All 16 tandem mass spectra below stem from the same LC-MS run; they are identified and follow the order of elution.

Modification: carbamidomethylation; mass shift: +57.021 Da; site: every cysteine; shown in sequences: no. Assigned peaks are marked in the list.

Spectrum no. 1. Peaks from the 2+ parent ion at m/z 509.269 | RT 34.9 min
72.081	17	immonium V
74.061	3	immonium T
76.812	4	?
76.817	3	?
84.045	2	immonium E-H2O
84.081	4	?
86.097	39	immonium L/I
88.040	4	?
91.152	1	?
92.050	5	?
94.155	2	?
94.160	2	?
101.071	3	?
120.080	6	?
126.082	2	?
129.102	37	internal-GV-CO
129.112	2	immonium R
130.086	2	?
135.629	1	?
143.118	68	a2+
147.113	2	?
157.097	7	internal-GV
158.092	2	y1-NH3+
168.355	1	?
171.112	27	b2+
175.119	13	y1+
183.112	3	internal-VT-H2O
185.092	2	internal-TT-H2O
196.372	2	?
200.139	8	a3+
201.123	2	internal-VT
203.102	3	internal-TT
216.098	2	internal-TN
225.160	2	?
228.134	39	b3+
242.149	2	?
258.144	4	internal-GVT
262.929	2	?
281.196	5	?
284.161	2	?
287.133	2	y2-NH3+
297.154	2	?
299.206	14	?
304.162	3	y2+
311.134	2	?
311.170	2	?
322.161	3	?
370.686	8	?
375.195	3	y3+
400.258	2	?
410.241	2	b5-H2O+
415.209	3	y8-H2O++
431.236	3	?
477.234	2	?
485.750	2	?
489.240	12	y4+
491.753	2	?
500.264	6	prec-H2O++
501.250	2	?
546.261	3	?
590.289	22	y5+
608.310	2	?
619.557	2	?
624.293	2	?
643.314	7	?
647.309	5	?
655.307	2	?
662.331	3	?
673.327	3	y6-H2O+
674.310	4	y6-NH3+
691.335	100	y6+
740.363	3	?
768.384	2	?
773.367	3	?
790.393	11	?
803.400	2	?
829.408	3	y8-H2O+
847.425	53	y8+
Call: GLGVTTNAER (very strong)

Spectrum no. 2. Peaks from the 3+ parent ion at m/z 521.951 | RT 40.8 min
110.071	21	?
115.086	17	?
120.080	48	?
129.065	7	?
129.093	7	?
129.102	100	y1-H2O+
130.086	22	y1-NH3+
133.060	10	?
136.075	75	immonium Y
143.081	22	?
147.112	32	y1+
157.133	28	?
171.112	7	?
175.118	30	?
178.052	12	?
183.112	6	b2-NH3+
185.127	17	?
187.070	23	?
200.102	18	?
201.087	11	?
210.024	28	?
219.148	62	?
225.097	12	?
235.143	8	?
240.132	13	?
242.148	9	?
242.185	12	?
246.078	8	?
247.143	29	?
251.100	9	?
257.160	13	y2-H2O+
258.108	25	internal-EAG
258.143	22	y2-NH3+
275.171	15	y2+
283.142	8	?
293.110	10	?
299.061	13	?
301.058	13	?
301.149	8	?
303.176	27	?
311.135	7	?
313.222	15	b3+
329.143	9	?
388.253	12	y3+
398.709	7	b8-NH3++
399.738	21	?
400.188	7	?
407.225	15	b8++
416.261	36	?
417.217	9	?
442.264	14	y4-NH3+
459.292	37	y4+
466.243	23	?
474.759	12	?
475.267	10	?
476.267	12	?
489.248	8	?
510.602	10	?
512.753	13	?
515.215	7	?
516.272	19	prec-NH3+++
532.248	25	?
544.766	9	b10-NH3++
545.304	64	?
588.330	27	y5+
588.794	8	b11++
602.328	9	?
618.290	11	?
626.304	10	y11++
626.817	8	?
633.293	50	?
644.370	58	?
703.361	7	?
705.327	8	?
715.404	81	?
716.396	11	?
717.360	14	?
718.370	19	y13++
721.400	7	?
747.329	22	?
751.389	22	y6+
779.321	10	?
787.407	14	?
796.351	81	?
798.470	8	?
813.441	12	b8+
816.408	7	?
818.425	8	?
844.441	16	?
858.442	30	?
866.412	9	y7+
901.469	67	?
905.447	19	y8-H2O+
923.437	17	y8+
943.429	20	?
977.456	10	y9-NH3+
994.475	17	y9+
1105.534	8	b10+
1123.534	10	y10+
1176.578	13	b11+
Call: KALKEAGDYEALQK (very strong)

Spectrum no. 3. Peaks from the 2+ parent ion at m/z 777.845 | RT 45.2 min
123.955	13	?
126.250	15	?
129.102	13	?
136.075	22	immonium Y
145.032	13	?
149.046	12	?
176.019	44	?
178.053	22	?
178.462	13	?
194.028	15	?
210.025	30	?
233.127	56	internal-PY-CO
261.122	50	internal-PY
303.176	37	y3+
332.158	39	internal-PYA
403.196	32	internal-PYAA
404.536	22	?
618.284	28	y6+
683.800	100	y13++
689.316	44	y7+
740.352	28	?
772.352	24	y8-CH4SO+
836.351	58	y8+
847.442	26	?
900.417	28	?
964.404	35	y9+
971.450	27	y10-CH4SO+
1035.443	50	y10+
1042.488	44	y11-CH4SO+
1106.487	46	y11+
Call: STPYAAQM(+15.99)AAEDAGR (very strong)

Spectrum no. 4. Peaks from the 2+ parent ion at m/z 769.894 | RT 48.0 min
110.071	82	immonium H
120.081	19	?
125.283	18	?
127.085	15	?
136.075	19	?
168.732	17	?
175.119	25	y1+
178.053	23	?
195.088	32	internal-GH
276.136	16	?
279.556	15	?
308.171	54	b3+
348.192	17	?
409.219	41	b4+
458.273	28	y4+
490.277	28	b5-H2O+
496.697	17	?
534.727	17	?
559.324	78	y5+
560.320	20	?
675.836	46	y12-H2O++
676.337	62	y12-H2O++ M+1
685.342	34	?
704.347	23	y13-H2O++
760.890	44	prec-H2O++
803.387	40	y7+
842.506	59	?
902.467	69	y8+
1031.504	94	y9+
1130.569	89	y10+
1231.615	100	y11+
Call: IGHTVEVEDTPSVR (very strong)

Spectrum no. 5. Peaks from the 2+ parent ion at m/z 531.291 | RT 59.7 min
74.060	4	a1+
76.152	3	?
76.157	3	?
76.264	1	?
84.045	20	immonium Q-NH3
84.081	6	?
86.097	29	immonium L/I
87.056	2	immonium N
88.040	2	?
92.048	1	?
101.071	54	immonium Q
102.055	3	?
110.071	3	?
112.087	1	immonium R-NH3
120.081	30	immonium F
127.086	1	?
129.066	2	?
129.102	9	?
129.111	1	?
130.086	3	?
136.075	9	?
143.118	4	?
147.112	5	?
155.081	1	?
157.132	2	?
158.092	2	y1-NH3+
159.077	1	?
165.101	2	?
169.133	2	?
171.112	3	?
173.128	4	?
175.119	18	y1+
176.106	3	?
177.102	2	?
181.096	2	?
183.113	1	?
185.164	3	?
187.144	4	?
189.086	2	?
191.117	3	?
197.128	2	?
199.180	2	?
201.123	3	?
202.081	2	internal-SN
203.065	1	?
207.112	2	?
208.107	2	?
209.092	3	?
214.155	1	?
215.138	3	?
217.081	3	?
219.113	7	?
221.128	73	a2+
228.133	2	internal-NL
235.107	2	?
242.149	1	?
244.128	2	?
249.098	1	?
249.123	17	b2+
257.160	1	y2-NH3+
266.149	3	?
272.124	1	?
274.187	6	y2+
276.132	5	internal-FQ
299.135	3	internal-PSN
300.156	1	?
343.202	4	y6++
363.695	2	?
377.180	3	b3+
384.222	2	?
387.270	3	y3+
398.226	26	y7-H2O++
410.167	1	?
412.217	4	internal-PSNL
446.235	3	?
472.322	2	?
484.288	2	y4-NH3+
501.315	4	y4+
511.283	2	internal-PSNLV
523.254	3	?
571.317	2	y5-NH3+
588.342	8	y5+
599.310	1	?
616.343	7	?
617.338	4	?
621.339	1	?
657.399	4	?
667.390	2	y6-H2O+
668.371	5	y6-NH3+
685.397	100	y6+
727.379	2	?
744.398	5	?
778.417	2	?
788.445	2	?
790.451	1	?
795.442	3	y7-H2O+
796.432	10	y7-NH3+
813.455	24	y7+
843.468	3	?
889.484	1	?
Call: TFQPSNLVR (very strong)

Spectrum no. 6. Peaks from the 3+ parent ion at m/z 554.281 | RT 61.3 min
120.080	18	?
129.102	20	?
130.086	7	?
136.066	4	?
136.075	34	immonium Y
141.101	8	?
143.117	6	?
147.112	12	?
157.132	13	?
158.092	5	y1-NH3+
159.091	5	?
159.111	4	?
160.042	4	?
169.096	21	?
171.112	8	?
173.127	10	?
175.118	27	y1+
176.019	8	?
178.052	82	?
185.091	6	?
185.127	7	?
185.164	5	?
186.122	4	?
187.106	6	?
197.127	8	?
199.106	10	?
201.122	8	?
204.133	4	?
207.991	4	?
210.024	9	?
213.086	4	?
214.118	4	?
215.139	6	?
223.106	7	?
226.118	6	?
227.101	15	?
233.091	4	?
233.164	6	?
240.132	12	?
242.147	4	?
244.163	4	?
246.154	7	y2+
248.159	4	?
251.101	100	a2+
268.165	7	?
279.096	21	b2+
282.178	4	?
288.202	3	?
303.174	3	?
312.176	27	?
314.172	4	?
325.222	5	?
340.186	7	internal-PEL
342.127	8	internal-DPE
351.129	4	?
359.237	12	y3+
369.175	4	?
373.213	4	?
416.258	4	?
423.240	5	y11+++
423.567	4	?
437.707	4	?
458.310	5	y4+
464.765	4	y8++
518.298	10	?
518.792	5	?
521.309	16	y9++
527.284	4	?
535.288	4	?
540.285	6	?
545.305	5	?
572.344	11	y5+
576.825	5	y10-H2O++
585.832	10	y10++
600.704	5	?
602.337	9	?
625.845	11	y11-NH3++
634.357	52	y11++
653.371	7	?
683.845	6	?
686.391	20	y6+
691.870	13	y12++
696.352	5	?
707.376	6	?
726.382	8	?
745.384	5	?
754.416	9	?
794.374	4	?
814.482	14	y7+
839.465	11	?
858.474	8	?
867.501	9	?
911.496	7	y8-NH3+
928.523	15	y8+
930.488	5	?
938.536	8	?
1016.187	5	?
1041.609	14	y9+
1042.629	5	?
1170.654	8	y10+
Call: DYDPELNKNNVLAR (very strong)

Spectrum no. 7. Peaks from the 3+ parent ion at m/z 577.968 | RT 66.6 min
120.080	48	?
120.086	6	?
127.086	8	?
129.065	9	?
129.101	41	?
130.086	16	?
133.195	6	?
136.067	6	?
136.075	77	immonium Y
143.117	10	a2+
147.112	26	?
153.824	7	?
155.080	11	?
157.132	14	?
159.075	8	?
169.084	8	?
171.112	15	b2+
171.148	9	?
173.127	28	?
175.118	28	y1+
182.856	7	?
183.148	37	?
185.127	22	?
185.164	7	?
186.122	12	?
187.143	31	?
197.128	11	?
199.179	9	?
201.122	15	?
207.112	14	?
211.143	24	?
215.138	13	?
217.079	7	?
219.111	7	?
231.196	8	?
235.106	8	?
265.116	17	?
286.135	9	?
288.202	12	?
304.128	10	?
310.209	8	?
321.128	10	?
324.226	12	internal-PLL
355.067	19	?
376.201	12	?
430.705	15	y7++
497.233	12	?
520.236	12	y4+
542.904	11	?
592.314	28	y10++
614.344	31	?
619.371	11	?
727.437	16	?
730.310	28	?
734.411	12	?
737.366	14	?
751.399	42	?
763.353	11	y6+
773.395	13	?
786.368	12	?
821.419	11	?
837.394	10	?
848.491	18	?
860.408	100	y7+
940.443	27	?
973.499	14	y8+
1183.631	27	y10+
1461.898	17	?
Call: LGTYNPLLPKDSEER (very strong)

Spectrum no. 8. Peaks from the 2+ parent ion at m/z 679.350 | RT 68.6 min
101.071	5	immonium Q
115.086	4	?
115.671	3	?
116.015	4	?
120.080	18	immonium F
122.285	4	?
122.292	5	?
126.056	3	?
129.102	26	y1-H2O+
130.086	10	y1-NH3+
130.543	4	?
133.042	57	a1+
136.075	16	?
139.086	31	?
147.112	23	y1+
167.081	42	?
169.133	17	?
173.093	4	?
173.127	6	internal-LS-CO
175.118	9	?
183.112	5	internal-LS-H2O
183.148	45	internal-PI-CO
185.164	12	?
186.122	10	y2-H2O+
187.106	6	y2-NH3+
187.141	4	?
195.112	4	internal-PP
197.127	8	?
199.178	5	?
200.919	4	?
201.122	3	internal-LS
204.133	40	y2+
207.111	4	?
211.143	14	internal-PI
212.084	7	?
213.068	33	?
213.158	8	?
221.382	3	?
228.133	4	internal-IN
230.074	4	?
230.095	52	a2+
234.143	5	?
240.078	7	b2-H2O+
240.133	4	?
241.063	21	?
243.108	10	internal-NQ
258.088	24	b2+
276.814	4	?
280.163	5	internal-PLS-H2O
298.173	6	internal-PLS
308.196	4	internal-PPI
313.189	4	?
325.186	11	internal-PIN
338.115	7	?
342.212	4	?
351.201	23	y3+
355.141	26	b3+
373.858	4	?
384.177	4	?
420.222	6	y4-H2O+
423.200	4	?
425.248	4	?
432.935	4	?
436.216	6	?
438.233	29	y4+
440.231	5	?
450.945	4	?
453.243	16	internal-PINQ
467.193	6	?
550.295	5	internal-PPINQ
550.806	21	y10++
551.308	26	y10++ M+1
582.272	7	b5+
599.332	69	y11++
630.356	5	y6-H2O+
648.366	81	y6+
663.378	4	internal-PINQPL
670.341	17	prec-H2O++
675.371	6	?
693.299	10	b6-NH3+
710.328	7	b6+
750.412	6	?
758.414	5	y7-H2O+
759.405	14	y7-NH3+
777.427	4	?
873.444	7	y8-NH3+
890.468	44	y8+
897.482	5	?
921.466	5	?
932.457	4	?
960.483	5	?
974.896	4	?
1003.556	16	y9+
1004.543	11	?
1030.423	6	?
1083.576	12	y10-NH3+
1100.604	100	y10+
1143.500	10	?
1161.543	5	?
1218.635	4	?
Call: CPPINQPLSFGK (very strong)

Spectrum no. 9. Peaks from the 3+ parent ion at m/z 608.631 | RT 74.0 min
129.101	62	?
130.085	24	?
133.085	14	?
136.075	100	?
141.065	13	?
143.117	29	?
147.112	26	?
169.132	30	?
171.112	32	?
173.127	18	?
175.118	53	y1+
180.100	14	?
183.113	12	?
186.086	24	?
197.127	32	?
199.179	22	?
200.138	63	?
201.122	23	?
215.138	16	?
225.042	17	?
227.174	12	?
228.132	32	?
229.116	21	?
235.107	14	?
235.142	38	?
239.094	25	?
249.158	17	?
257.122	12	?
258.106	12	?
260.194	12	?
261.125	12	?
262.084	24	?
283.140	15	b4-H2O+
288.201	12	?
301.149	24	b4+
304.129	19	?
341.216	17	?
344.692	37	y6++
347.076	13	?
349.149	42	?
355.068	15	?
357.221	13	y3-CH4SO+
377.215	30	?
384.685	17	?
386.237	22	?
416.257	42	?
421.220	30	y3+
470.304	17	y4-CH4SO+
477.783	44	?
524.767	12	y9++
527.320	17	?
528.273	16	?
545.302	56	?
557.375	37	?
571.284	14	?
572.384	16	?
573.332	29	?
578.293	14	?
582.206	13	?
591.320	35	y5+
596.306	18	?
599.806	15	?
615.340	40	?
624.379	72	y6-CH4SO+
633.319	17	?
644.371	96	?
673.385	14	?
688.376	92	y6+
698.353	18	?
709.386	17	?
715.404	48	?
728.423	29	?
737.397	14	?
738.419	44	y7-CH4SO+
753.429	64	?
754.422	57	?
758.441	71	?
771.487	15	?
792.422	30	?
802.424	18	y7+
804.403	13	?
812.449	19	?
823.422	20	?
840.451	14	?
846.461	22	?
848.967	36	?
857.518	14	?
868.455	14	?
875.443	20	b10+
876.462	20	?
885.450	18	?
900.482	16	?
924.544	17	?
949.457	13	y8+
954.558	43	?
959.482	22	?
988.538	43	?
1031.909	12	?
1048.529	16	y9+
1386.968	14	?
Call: SGVGISSMGVM(+15.99)NPGLVM(+15.99)R (strong)

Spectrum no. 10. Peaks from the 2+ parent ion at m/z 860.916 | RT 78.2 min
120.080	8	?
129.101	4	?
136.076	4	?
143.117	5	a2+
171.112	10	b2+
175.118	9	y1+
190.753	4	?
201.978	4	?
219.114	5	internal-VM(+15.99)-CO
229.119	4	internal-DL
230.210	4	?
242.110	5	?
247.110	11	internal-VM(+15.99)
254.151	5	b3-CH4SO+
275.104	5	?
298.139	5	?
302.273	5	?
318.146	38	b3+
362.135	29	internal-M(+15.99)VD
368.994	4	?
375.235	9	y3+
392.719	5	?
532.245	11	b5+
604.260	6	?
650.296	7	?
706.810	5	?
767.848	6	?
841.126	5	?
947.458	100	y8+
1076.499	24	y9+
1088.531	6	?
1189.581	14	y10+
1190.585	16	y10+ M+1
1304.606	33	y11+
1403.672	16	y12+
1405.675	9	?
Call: AVM(+15.99)VDLEPTVCDSIR (very strong)

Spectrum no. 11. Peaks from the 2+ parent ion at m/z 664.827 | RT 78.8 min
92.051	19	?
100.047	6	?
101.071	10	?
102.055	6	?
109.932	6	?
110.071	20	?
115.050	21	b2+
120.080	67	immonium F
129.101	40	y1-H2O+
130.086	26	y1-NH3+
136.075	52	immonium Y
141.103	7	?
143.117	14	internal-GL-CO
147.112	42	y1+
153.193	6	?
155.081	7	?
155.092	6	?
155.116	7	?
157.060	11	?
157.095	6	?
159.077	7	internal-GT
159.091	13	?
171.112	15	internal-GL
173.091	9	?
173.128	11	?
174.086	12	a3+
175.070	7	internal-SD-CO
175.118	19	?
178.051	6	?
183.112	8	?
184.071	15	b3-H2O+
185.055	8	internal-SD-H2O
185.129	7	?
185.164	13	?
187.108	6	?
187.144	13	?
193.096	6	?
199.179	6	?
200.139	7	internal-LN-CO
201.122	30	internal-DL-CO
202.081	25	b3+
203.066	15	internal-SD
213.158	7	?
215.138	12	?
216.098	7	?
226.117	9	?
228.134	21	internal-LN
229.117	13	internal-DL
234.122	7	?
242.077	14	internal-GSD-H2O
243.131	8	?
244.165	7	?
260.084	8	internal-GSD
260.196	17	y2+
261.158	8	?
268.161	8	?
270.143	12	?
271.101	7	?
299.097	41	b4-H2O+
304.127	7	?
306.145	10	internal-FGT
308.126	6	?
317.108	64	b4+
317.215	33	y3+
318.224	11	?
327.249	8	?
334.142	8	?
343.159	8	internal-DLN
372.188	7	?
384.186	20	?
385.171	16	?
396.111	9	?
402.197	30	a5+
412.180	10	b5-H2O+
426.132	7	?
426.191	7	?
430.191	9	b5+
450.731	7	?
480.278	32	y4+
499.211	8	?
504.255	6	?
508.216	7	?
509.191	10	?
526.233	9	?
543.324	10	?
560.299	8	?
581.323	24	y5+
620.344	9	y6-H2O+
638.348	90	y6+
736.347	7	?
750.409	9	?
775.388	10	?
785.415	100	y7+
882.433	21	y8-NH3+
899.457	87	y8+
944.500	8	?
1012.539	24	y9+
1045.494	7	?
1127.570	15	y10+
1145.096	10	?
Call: GGSDLNFGTYGLK (very strong)

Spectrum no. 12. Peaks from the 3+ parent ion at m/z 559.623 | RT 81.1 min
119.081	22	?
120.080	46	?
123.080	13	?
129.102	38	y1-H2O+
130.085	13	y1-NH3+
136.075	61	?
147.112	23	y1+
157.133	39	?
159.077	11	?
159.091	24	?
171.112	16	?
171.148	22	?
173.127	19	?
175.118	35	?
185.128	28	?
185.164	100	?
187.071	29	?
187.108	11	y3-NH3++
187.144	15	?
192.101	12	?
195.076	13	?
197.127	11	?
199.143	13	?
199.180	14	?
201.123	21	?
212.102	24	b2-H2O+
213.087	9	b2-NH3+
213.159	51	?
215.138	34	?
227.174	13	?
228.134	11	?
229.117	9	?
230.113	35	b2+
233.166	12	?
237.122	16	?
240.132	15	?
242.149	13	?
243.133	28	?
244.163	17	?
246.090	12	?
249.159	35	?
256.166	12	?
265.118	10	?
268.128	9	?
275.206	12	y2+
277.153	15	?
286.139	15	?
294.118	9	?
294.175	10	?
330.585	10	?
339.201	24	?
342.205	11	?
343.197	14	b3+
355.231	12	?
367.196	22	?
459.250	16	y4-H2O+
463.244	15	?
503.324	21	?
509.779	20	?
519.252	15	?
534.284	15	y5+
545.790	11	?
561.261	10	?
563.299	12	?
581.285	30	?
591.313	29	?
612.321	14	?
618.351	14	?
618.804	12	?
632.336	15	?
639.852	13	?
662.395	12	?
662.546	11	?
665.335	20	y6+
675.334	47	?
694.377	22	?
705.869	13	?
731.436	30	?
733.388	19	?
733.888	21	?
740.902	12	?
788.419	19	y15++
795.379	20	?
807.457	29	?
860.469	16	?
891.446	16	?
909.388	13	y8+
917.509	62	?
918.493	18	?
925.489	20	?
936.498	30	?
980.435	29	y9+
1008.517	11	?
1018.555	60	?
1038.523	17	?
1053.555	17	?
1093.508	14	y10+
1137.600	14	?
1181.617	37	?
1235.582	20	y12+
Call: TQLVAALAEDMGSDKK (strong)

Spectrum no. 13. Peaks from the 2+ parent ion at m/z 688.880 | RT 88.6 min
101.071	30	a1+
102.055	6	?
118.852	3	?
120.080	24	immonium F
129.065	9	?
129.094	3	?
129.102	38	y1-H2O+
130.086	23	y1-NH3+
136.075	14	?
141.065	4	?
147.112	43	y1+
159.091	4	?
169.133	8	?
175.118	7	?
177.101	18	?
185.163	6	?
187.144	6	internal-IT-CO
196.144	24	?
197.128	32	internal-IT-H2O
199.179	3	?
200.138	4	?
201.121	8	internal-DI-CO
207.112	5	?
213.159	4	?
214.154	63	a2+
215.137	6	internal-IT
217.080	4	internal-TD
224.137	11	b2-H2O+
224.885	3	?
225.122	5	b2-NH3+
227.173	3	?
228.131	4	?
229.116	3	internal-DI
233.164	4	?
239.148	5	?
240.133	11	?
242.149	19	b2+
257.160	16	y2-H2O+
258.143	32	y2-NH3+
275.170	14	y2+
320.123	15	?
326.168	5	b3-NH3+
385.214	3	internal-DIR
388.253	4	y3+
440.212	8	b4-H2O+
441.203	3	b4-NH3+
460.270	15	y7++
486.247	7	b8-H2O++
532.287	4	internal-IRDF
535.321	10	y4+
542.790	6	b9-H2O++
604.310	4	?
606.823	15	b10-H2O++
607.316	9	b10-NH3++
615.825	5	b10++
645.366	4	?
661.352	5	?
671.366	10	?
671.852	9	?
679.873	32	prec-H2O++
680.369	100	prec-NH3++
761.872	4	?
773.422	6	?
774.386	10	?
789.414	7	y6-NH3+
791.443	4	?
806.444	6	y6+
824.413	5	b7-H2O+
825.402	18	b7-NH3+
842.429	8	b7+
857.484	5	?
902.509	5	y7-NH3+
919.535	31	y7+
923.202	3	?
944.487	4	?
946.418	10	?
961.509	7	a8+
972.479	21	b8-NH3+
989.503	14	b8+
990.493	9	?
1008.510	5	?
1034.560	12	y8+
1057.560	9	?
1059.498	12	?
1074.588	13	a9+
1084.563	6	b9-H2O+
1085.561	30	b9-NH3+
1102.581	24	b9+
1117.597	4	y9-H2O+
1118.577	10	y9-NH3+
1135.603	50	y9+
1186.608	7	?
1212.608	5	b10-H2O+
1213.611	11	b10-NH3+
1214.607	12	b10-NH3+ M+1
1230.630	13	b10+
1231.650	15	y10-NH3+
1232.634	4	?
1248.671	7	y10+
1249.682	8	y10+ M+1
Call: QITDIRDFLQK (very strong)

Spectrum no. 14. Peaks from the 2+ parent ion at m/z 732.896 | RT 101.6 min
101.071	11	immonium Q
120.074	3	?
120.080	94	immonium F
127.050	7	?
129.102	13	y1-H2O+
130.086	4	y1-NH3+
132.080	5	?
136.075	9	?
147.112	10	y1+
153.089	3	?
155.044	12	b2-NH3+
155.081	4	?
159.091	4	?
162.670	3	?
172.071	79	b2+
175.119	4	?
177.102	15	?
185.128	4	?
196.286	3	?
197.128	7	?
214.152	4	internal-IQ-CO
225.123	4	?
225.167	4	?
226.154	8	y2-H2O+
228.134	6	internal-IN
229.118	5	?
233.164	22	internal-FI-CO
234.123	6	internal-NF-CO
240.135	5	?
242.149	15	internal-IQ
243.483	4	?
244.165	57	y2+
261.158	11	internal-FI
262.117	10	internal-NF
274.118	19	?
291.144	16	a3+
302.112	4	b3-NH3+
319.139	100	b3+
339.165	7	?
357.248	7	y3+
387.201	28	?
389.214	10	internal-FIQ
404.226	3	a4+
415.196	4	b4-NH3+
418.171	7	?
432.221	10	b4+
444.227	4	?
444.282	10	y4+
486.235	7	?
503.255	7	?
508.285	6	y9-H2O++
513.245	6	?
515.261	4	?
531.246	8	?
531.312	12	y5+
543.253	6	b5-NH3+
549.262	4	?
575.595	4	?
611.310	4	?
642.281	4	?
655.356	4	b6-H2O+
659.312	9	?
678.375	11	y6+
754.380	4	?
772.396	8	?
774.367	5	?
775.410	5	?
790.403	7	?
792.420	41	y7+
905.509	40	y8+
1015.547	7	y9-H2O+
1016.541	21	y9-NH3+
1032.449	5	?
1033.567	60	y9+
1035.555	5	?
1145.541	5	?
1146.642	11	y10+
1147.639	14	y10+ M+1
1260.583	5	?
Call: GNFIQINFSSLPK (very strong)

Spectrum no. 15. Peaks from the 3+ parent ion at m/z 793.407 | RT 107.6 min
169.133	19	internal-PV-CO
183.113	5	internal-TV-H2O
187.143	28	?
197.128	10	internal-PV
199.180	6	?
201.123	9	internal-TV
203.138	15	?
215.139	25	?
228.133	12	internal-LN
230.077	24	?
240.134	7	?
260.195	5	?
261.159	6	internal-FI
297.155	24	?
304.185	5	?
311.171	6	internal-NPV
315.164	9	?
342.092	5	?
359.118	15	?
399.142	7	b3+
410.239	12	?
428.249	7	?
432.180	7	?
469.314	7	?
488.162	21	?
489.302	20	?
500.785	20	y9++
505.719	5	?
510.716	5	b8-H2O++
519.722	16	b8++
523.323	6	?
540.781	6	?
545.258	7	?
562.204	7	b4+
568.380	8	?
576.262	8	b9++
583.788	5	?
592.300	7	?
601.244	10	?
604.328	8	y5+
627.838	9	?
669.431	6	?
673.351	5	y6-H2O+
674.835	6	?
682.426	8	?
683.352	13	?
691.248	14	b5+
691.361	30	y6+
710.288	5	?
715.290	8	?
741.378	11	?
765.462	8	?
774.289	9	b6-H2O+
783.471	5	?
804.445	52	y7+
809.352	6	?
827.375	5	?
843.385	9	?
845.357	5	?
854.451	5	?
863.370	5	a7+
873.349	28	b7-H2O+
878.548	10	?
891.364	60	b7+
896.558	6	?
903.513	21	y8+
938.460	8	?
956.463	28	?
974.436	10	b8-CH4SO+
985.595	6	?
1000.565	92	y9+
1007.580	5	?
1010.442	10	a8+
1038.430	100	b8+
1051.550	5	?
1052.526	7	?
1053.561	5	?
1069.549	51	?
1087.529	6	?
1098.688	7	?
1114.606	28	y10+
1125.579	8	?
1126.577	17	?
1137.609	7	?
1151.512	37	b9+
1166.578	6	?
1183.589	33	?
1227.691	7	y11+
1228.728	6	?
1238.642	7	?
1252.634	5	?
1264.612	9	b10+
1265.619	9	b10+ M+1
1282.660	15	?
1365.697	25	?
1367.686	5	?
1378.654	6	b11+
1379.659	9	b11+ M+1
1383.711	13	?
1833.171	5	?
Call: M(+15.99)NHYETVFILNPVLSETQVK (very strong)

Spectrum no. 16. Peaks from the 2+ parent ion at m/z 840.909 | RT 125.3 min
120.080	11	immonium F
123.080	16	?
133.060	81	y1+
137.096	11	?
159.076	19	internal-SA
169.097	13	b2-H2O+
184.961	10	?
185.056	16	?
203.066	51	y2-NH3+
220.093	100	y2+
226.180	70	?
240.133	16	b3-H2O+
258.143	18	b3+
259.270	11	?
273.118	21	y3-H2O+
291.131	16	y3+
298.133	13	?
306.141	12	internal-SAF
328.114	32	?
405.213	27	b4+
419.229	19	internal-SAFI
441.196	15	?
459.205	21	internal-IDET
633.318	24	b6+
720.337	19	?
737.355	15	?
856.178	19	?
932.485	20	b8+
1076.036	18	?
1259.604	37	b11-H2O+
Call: VSAFIDWIDETIASN (very strong)

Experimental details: Metaproteomics of free-living bacterioplankton (0.2–3 µm) during a North Sea spring phytoplankton bloom, sampled at 7 am and 9 pm on three consecutive days to resolve semi-diurnal changes, plus single morning samples six days before and four days after to capture longer-term changes. Each filter was analysed in replicate by gel fractionation LC-MS/MS. Seawater sequentially filtered (10, 3, 0.2 µm); 0.2 µm filter proteins extracted, TCA precipitated, SDS-PAGE separated into 20 gel slices, in-gel trypsin digestion; label-free LC-MS/MS on Q Exactive. Conditions of this sample: organism: bacterioplankton community (unclassified bacteria); material: seawater, 0.2-3 µm filter fraction (free-living bacteria); setting: coastal North Sea, 1 m depth, spring phytoplankton bloom; time: sampling day 7; time of day: 9 pm (late); fraction: gel slice 19. Peptides were produced with trypsin as the protease. Spectra were acquired by HCD fragmentation; the instrument was Q Exactive.